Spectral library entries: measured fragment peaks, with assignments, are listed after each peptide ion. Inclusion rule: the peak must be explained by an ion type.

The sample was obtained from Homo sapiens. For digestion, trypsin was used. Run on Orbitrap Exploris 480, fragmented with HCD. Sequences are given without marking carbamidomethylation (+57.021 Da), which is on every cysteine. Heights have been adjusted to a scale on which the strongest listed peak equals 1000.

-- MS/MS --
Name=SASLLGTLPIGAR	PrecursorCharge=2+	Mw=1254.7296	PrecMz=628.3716
M/Z|norm. int.|label
131.082|79|a2
159.077|125|b2
171.113|11|internal LG
173.129|82|internal SL-CO
175.119|61|y1
199.181|28|internal LL-CO
201.124|80|internal SL
218.114|14|a3
227.176|15|internal LL
228.098|213|b3-H2O
246.109|210|b3
254.150|42|internal ASL-H2O
272.159|15|internal ASL
286.152|11|y3-NH3
296.196|15|internal SLL-H2O
303.178|24|y3
314.209|16|internal SLL
331.198|54|a4
341.182|206|b4-H2O
359.193|89|b4
440.275|14|y9-H2O 2+
444.282|31|a5
454.266|34|b5-H2O
472.277|25|b5
496.287|42|y5-NH3
513.314|246|y5
612.335|19|b7-H2O
626.398|101|y6
727.446|146|y7
766.457|84|y8-H2O
784.467|1000|y8
879.541|60|y9-H2O
897.551|464|y9
1010.636|46|y10
1097.670|42|y11
Probability correct: 99%

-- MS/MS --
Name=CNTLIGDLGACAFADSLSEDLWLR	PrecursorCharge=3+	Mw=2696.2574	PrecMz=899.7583
M/Z|norm. int.|label
120.081|1000|imm F
133.043|257|a1
159.092|191|imm W
173.128|174|internal SL-CO
175.119|461|y1
191.118|94|internal AF-CO
201.123|185|internal SL
219.113|97|internal AF
242.150|117|internal LGA
274.103|183|internal ADS
275.081|151|b2
288.203|230|y2
334.140|101|internal FAD
358.118|145|b3-H2O
376.129|157|b3
421.172|121|internal FADS
471.203|126|b4-H2O
474.282|160|y3
489.214|229|b4
587.367|221|y4
602.296|194|b5
702.393|163|y5
774.344|184|b7
831.433|213|y6
887.422|86|b8
918.468|874|y7
944.452|91|b9
998.460|101|b10-NH3
1015.498|109|b10
1031.550|246|y8
1118.583|282|y9
1215.611|89|y10-H2O
1233.610|443|y10
1304.651|479|y11
1451.725|279|y12
1522.749|127|y13
Probability correct: 99%

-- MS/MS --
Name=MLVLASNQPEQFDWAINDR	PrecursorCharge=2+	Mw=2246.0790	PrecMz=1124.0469
M/Z|norm. int.|label
159.092|73|imm W
175.119|189|y1
185.129|37|internal LA
185.165|47|internal LV-CO
213.160|63|internal LV
217.137|179|a2
243.108|32|internal NQ
245.132|284|b2
272.160|29|internal LAS
284.198|48|internal VLA
290.146|45|y2
326.245|36|internal LVL
330.141|44|internal SNQ
344.200|292|b3
397.281|50|internal LVLA
401.178|38|internal ASNQ
404.189|169|y3
457.283|55|b4
517.274|110|y4
528.319|53|b5
588.310|147|y5
617.256|43|internal PEQFD
774.390|239|y6
840.431|41|b8-NH3
857.456|82|b8
889.416|108|y7
1036.482|87|y8
1164.541|83|y9
1293.582|32|y10
1373.620|55|y11-NH3
1390.639|1000|y11
1500.683|29|y12-H2O
1501.673|83|y12-NH3
1518.696|83|y12
1632.742|113|y13
1702.753|50|y14-NH3
1719.773|229|y14
1773.792|37|y15-NH3
1790.812|140|y15
1903.898|51|y16
Probability correct: 99%